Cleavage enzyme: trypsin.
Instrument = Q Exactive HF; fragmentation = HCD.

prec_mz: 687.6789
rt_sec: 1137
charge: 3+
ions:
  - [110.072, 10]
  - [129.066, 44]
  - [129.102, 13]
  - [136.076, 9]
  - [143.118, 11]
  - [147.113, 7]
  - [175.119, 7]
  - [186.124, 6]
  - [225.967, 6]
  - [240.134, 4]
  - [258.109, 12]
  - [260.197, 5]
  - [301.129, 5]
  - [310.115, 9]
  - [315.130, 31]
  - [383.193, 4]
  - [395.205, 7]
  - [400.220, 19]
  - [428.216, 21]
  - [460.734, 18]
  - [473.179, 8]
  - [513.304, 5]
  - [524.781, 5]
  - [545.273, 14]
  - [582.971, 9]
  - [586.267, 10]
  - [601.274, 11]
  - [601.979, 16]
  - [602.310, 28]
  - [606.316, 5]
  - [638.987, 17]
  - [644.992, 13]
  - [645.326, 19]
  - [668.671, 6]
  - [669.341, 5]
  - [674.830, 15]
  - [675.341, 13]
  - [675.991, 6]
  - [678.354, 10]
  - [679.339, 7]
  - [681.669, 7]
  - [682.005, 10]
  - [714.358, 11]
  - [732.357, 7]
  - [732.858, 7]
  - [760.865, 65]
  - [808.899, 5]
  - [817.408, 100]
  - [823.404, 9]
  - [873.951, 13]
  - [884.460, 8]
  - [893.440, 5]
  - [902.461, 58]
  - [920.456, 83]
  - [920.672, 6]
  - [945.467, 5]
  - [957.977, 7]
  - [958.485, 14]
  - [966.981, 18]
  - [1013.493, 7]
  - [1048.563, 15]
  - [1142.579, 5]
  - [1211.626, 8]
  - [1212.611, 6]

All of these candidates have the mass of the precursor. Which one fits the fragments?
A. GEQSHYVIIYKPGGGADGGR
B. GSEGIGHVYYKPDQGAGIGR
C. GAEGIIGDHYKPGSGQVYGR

Which one? C, GAEGIIGDHYKPGSGQVYGR. Matched b and y ions by option: 3 for A, 1 for B and 19 for C.

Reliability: near certain
Marked peaks:
m/z 817.408: y15++
m/z 920.456: y9
m/z 760.865: y14++
m/z 902.461: y17++
m/z 129.066: b2
m/z 315.130: b4
m/z 602.310: y17+++ M+1
m/z 428.216: b5
m/z 400.220: a5
m/z 645.326: y18+++ M+1
m/z 460.734: y9++
m/z 966.981: y18++
m/z 601.979: y17+++
m/z 1048.563: y10
m/z 958.485: y18-NH3++
m/z 644.992: y18+++
m/z 873.951: y16++
m/z 258.109: b3
m/z 110.072: imm H
m/z 682.005: prec-NH3+++
m/z 823.404: y8
m/z 310.115: internal-GDH
m/z 136.076: imm Y
m/z 473.179: internal-GDHY
m/z 1211.626: y11
m/z 957.977: y18-H2O++
m/z 681.669: prec-H2O+++
m/z 732.858: y13++ M+1
m/z 395.205: y3
m/z 175.119: y1
m/z 732.357: y13++
m/z 668.671: y19+++
m/z 808.899: y15-NH3++
m/z 606.316: y11++
m/z 524.781: y10++
m/z 301.129: internal-HY